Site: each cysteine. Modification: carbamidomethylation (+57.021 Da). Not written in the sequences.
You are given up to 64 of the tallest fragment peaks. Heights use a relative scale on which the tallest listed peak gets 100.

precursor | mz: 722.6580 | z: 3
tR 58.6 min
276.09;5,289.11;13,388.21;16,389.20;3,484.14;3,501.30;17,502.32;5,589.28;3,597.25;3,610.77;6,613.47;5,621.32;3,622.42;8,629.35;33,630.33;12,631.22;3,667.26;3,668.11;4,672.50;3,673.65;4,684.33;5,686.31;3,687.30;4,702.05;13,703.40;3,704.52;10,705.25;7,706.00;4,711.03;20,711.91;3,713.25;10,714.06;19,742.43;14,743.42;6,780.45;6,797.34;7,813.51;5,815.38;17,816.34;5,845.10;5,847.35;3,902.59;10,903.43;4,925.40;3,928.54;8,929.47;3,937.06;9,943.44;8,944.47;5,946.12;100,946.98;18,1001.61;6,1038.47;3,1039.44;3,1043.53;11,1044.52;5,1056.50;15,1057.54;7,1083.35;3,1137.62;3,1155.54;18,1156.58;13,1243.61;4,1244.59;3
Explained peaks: b5-H2O (589.28), y10²⁺ (610.77), y11²⁺ (667.26), y13²⁺ (780.45), b7-H2O (815.38), y14²⁺ (845.10), y15²⁺ (902.59), b8-H2O (928.54), b16-H2O²⁺ or y16-H2O²⁺ (937.06), y16²⁺ or b16²⁺ (946.12)
Top candidate: FQSDELLLHDDDEFEGTR (90%)
Calculated monoisotopic mass: 2164.9549 Da
Precursor mass error: -1.3 ppm
Share of listed intensity explained: 29%
Cleavages seen: 5 of 17
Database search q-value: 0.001
Neutral mass: 2164.952 Da
Cleavage: one end was not made by the enzyme
Order not fixed by the main ion series: F1-S3, H9-R18

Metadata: The peptides result from digestion with trypsin. Fragmentation | CID. Fragments were measured at unit resolution, so match them within 0.5 m/z.